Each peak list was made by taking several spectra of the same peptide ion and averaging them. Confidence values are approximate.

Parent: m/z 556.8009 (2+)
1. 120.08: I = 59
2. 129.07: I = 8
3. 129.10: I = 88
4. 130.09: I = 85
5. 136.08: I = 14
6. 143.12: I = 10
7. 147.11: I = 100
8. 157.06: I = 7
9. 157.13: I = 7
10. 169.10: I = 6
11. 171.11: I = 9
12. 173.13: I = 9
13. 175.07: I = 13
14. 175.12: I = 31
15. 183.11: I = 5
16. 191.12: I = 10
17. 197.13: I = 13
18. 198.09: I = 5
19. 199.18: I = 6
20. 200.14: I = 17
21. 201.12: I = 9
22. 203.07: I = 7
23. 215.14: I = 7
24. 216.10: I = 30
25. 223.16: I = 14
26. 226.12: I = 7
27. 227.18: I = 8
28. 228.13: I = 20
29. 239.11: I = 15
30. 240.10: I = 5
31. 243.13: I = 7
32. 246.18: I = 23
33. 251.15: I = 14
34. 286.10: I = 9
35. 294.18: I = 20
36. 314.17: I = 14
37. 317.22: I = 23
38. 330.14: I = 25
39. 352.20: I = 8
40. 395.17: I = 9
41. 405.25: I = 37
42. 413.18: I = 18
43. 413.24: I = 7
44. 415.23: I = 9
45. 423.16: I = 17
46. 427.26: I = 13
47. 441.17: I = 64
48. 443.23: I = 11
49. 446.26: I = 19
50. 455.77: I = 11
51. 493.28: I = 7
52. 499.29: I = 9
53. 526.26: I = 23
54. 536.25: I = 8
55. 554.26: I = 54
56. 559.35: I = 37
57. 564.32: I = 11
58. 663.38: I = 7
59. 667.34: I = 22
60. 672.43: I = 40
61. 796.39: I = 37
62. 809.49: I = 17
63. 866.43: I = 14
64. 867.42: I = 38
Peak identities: 147.11 is y1 | 246.18 is y2 | 317.22 is y3 | 446.26 is y4 | 559.35 is y5 | 672.43 is y6 | 809.49 is y7 | 405.25 is y7²⁺ | 455.77 is y8²⁺ | 499.29 is y9²⁺ | 203.07 is b2 | 441.17 is b4 | 554.26 is b5 | 667.34 is b6 | 796.39 is b7 | 867.42 is b8 | 129.10 is y1-H2O | 130.09 is y1-NH3 | 286.10 is b3-H2O | 423.16 is b4-H2O | 536.25 is b5-H2O | 175.07 is a2 | 413.18 is a4 | 526.26 is a5 | 143.12 is int AV-CO | 171.11 is int AV | 199.18 is int II-CO | 215.14 is int IE-CO | 223.16 is int HI-CO | 227.18 is int II | 239.11 is int TH | 243.13 is int IE | 251.15 is int HI | 314.17 is int IEA | 352.20 is int THI | 413.24 is int IEAV | 427.26 is int IIEA | 493.28 is int HIIE
Candidates, best first:
1. DSTHIIEAVK | very high, 99%
Mods: none | Intensity explained: 72% | Backbone bonds with an ion: 9 of 9

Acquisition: Sample from Escherichia coli. Peptides were fragmented with HCD.